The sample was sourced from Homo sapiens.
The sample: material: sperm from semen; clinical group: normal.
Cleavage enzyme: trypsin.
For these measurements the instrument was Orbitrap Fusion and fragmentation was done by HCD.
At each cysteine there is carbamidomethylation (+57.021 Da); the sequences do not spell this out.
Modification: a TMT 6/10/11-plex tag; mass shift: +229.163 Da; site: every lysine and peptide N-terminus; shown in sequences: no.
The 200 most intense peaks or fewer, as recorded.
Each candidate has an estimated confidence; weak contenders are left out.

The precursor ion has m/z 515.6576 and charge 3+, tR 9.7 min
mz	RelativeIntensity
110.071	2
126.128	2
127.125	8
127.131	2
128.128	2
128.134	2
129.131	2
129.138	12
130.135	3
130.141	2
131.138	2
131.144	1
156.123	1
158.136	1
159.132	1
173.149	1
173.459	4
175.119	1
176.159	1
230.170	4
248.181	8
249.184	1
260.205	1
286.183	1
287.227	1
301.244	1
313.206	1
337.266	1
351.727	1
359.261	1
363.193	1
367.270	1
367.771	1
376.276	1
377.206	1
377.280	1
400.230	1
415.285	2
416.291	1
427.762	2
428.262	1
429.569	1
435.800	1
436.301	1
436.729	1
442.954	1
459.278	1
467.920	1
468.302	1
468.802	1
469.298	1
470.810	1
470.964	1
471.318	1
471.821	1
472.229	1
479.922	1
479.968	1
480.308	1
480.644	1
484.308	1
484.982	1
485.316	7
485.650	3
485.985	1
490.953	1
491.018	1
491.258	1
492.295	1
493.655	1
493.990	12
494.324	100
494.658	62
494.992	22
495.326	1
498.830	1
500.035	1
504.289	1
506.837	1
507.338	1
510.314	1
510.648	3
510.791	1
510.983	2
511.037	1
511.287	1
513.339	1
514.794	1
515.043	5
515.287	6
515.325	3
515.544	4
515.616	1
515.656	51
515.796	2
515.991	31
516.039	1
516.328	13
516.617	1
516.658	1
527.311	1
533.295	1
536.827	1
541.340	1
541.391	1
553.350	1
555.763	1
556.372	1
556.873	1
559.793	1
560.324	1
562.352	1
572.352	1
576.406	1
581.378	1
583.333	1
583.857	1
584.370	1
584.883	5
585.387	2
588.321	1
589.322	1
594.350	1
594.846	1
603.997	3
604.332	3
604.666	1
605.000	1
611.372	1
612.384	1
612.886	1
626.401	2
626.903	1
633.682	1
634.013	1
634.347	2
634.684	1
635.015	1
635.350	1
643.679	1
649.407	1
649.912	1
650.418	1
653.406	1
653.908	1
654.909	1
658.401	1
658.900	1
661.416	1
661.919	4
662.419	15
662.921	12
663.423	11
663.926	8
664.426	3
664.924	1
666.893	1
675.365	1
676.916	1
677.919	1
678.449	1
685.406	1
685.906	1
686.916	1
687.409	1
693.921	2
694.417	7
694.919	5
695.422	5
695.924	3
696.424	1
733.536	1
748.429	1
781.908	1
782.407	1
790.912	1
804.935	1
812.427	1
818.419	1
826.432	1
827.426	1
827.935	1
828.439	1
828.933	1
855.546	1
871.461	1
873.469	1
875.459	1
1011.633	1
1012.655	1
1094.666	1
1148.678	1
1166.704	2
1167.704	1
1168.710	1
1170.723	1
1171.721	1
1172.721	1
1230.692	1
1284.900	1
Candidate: M(ox)GVAAHKK - 90%
Error: +2.1 ppm
Intensity explained: 63%
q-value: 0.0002
Observed mass: 1543.951 Da
Residues whose order the peaks leave open: none
Peak assignments: y1 at 376.276, y2 at 733.536, y2^2 at 367.270, y3^2 at 435.800, y4^2 at 471.318, y5 at 1012.655, y5^2 at 506.837, y6^2 at 556.372, y7^2 at 584.883, b1 at 377.206, b3 at 533.295, b4 at 604.332, b5 at 675.365, b6 at 812.427, b3-CH4SO at 469.298, b5-CH4SO at 611.372, b6-CH4SO at 748.429, prec-CH4SO^3 at 494.324, prec^3 at 515.656, imm H at 110.071, tag ion at 230.170, reporter ion at 126.128, reporter ion at 127.125, reporter ion at 127.131, reporter ion at 128.128, reporter ion at 128.134, reporter ion at 129.131, reporter ion at 129.138, reporter ion at 130.135, reporter ion at 130.141, reporter ion at 131.138, reporter ion at 131.144, y2^2+i at 367.771, y1+i at 377.280, y3^2+i at 436.301, y4^2+i at 471.821, prec-CH4SO^3+i at 494.658, prec-CH4SO^3+2i at 494.992, prec-CH4SO^3+3i at 495.326, y5^2+i at 507.338, prec^3+i at 515.991, prec^3+2i at 516.328, prec^3+3i at 516.658, y6^2+i at 556.873, y7^2+i at 585.387